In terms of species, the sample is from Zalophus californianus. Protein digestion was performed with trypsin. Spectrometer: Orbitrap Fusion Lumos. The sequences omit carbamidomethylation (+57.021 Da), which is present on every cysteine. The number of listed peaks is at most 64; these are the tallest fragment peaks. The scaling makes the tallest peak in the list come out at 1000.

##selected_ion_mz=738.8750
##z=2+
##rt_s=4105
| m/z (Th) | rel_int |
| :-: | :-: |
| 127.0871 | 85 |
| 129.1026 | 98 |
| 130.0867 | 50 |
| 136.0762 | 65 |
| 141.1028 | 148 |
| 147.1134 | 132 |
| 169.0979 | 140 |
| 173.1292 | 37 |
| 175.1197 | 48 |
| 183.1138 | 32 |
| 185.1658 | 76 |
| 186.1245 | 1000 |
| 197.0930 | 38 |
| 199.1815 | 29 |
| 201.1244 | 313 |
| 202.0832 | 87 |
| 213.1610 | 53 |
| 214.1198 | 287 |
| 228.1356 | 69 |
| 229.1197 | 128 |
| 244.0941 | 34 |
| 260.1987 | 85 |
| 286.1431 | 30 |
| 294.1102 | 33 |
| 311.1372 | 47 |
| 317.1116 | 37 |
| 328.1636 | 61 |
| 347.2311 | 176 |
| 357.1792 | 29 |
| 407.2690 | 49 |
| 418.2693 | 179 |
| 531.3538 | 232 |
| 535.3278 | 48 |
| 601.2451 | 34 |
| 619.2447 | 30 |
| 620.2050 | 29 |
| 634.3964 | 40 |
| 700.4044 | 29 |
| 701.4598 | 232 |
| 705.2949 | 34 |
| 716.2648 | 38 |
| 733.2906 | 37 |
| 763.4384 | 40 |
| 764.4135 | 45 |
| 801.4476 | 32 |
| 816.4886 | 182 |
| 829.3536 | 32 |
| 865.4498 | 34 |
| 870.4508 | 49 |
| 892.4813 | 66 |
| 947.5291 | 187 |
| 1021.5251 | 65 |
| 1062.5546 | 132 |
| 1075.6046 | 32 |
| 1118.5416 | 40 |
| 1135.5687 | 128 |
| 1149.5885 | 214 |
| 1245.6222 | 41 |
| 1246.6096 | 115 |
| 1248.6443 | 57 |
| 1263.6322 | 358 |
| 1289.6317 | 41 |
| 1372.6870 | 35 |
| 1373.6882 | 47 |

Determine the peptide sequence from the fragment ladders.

For precursor m/z 738.8750 and charge 2+: neutral mass 1475.735 Da.

Series: y; read from: C-terminus; start: water plus a proton (19.018):
y1 147.1134: +128.0956 = K
y2 260.1987: +113.0853 = L/I
y3 347.2311: +87.0324 = S
y4 418.2693: +71.0382 = A
y5 531.3538: +113.0845 = L/I
y7 701.4598: +170.1060 = a gap (could be A + V, or G + L/I, in either order)
y8 816.4886: +115.0288 = D
y9 947.5291: +131.0405 = M
y10 1062.5546: +115.0255 = D
y11 1149.5885: +87.0339 = S
y12 1263.6322: +114.0437 = N
Subtracting the last y ion from MH+: 213.11 = a gap (could be G + R, or N + V, in either order)

b fragments, read from the N-terminus, starting with one proton (1.007):
b2 214.1198: +213.1125 = a gap (could be G + R, or N + V, in either order)
b3 328.1636: +114.0438 = N

The steps fix [213.1125]NSDMD[170.1060]LASLK, where a mass stands for residues that they leave open. Mass does not tell L from I, so L stands for either.

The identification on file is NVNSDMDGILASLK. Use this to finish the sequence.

Gap 213.1125 -> NV (213.111)
Gap 170.1060 -> GI (170.106)
Peptide mass: 1475.729 Da (calculated).

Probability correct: 99%
Ion assignments: y1-H2O 129.10, y1-NH3 130.09, y1 147.11, int(SL-CO) 173.13, int(SL-H2O) 183.11, a2 186.12, b2-NH3 197.09, int(SL) 201.12, int(NS) 202.08, b2 214.12, y2 260.20, int(DGI) 286.14, b3-NH3 311.14, int(NSD) 317.11, b3 328.16, y3 347.23, y4 418.27, y5 531.35, y7 701.46, y8 816.49, y9 947.53, y10 1062.55, y11 1149.59, y12-H2O 1245.62, y12-NH3 1246.61, y12 1263.63